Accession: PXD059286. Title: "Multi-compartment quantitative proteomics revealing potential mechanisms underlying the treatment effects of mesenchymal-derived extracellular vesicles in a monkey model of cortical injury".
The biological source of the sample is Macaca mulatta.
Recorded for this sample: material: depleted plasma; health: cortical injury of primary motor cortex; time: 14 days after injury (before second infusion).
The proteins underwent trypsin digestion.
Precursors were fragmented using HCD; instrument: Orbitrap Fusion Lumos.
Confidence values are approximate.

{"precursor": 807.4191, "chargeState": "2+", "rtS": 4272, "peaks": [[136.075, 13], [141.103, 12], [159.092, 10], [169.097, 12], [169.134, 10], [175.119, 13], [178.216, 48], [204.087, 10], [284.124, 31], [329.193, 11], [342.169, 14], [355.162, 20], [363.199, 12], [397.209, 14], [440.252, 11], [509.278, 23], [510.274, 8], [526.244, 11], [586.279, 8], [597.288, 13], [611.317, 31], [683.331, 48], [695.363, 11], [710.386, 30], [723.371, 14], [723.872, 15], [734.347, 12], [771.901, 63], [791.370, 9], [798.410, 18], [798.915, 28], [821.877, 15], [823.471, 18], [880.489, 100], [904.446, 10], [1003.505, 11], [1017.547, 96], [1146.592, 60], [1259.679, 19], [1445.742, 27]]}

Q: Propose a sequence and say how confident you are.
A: APGELEHGLVTFSTR [0.99]

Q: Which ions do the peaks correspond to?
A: 175.12: y1+ | 363.20: y3+ | 510.27: y4+ | 611.32: y5+ | 710.39: y6+ | 823.47: y7+ | 880.49: y8+ | 1017.55: y9+ | 509.28: y9++ | 1146.59: y10+ | 1259.68: y11+ | 1445.74: y13+ | 723.37: y13++ | 771.90: y14++ | 169.10: b2+ | 355.16: b4+ | 597.29: b6+ | 734.35: b7+ | 791.37: b8+ | 904.45: b9+ | 141.10: a2+ | 798.41: p-H2O++ | 284.12: int PGE | 397.21: int PGEL | 723.87: y13++ isotope | 798.92: p-H2O++ isotope